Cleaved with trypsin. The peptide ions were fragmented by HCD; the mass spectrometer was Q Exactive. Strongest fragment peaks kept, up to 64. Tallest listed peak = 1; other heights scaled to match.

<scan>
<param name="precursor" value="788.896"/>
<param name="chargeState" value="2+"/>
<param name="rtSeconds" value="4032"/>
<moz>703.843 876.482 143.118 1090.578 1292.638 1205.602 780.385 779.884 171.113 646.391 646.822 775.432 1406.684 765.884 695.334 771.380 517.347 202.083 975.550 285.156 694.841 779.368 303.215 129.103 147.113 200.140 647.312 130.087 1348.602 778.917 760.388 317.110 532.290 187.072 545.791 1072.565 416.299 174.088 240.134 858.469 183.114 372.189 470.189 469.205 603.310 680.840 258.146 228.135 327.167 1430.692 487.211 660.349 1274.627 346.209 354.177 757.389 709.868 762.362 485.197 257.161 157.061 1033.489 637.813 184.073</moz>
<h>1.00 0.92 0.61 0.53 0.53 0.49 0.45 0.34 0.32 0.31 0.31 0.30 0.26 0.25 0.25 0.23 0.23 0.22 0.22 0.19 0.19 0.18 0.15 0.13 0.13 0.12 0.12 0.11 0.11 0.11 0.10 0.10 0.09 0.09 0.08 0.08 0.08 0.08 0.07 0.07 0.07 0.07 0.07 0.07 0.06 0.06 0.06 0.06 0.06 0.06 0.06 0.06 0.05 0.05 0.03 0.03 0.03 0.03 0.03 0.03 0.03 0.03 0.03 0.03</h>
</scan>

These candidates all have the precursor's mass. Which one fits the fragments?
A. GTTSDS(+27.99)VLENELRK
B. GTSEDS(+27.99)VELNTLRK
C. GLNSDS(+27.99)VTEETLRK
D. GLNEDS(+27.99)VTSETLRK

Candidate C: GLNSDS(+27.99)VTEETLRK.

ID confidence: 90%
Ion assignments:
* 703.843 = y12^2
* 876.482 = y7
* 143.118 = a2
* 1090.578 = y9
* 1292.638 = y11
* 1205.602 = y10
* 780.385 = precursor-NH3^2
* 779.884 = precursor-H2O^2
* 171.113 = b2
* 646.391 = y5
* 646.822 = y11^2
* 775.432 = y6
* 1406.684 = y12
* 695.334 = y12-NH3^2
* 517.347 = y4
* 202.083 = internal-NS
* 975.550 = y8
* 285.156 = b3
* 694.841 = y12-H2O^2
* 303.215 = y2
* 129.103 = y1-H2O
* 147.113 = y1
* 200.140 = internal-LN-CO
* 130.087 = y1-NH3
* 760.388 = y13^2
* 317.110 = internal-NSD
* 545.791 = y9^2
* 1072.565 = y9-H2O
* 416.299 = y3
* 174.088 = internal-NS-CO
* 858.469 = y7-H2O
* 372.189 = b4
* 470.189 = b5-NH3
* 469.205 = b5-H2O
* 603.310 = y10^2
* 228.135 = internal-LN
* 1430.692 = b13
* 487.211 = b5
* 1274.627 = y11-H2O
* 354.177 = b4-H2O
* 257.161 = a3
* 637.813 = y11-H2O^2
* 184.073 = internal-NS-H2O